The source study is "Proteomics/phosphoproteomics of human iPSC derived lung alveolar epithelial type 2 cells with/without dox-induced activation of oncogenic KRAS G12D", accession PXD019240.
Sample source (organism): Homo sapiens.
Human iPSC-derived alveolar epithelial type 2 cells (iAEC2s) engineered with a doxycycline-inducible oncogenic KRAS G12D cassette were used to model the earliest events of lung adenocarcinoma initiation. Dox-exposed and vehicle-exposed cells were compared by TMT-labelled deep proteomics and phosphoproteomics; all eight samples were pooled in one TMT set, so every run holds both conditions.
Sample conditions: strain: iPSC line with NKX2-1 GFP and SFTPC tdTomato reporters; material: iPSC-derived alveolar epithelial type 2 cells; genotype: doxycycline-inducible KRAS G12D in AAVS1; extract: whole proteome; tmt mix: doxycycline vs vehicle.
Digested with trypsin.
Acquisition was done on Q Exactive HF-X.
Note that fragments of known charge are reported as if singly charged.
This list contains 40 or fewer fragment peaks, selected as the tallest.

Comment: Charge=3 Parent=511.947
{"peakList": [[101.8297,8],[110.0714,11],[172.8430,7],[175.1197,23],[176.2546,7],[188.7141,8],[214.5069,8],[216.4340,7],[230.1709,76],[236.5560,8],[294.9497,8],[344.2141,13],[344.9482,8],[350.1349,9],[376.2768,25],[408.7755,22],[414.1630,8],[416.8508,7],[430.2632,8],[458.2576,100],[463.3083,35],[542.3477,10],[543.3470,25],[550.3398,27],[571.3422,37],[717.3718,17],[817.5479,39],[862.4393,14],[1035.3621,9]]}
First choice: [+229.1629]-NNLPSNDSSK[+229.1629] (prob. 99%)
Formula: C58[13C]8H110N16[15N]2O23
Share of listed intensity explained: 61%
Backbone bonds with an ion: 6 of 9
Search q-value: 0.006
Species: Homo sapiens
Precursor neutral mass: 1532.819 Da
Order taken from the database: P4-D7
Fragment annotation: 230.1709 whole tag | 344.2141 b1 | 376.2768 y1 | 414.1630 internal PSND | 430.2632 a2 | 458.2576 b2 | 463.3083 y2 | 543.3470 a3 | 550.3398 y3 | 571.3422 b3